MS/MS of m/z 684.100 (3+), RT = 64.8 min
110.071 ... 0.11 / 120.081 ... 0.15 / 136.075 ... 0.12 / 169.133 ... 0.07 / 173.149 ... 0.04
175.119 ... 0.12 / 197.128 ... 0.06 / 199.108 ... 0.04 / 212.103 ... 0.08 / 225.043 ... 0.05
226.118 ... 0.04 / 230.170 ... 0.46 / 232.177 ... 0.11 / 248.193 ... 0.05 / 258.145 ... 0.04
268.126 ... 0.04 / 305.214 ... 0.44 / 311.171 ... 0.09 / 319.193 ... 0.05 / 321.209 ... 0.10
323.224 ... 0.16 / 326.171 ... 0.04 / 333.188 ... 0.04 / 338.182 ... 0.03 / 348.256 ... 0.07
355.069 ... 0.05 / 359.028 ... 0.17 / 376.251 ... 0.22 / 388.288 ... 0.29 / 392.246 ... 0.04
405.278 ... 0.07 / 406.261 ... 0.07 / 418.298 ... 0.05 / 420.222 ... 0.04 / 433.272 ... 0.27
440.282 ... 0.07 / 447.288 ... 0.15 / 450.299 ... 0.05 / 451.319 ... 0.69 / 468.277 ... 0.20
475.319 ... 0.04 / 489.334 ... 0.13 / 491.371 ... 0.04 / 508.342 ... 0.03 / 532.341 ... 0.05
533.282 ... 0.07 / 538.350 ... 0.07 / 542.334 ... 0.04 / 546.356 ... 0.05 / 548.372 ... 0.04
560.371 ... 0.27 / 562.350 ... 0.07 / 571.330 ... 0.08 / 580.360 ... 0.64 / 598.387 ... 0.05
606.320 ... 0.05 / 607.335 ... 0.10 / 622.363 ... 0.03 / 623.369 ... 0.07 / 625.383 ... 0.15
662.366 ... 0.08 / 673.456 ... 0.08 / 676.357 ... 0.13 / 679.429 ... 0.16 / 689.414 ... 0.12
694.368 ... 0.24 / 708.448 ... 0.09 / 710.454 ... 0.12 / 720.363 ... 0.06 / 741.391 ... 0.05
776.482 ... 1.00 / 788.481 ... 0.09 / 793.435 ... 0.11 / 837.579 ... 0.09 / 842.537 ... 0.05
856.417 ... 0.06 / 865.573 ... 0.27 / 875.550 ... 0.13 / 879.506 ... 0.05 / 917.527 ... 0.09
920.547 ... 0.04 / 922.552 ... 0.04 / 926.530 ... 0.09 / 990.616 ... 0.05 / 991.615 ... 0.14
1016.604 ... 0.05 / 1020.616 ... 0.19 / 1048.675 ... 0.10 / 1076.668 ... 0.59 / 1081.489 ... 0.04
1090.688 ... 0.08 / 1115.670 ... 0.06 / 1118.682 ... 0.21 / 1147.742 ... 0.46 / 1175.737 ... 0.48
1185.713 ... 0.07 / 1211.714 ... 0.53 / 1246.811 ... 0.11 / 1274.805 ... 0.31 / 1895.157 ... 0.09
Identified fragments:
m/z 451.319: y1 +K[TMTpro]
m/z 580.360: y2 +E
m/z 679.429: y3 +V
m/z 776.482: y4 +P
m/z 875.550: y5 +V
m/z 1185.713: y8 +PNV
m/z 433.272: b1 +[TMTpro]-Q
m/z 865.573: b2 +K[TMTpro]
m/z 1076.668: b4 +PN
m/z 1175.737: b5 +V
m/z 1274.805: b6 +V
m/z 562.350: y2-H2O
m/z 405.278: a1
m/z 837.579: a2
m/z 1048.675: a4
m/z 1147.742: a5
m/z 1246.811: a6
m/z 311.171: internal PNV
m/z 326.171: internal PVE
m/z 305.214: whole tag
Proposed peptide: [TMTpro]-QK[TMTpro]PNVVPVEK[TMTpro]
Confidence: 0.99
Competing matches: none close
Mods: a TMTpro tag on the N-terminus, a TMTpro tag on K2 and a TMTpro tag on K10
Formula: C75[13C]21H163N17[15N]6O24
Theoretical neutral mass: 2049.2768 Da
Species: Mus musculus
Neutral mass: 2049.278 Da

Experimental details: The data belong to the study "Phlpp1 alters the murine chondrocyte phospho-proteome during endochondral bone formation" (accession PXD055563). Sample: Mus musculus. Sample details: material: chondrocytes; extract: total protein (unenriched); fraction: 02. The protein sample was treated with trypsin for digestion. What were the spectra measured on? Orbitrap Fusion Lumos.